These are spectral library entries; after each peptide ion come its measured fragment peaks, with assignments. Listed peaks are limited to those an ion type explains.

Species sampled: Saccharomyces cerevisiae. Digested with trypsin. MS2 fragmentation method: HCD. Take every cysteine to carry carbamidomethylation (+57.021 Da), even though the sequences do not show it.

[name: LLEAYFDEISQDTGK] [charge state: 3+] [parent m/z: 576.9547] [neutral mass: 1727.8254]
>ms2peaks
102.056, 19 (imm. E)
120.082, 80 (imm. F)
129.103, 37 (y1-H2O)
130.087, 10 (y1-NH3)
136.077, 44 (imm. Y)
147.114, 25 (y1)
187.110, 16 (y2-NH3)
199.183, 100 (a2)
204.137, 8 (y2)
227.177, 48 (b2)
305.184, 13 (y3)
358.165, 35 (int DEI)
420.214, 19 (y4)
427.259, 12 (b4)
548.273, 10 (y5)
617.294, 10 (y6-H2O)
635.307, 82 (y6)
748.391, 23 (y7)
877.436, 9 (y8)
END
Reliability: 0.99

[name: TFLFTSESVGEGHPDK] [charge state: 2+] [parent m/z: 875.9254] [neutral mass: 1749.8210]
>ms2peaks
110.072, 20 (imm. H)
120.082, 17 (imm. F)
129.103, 21 (y1-H2O)
130.087, 11 (y1-NH3)
147.114, 30 (y1)
221.131, 73 (a2)
249.126, 100 (b2)
359.197, 32 (y3)
362.211, 48 (b3)
553.275, 15 (y5)
739.345, 24 (y7)
838.413, 11 (y8)
925.445, 24 (y9)
926.449, 25 (y9 isotope)
1054.490, 9 (y10)
1141.523, 23 (y11)
1142.525, 30 (y11 isotope)
1242.571, 28 (y12)
1389.639, 13 (y13)
END
Reliability: 0.99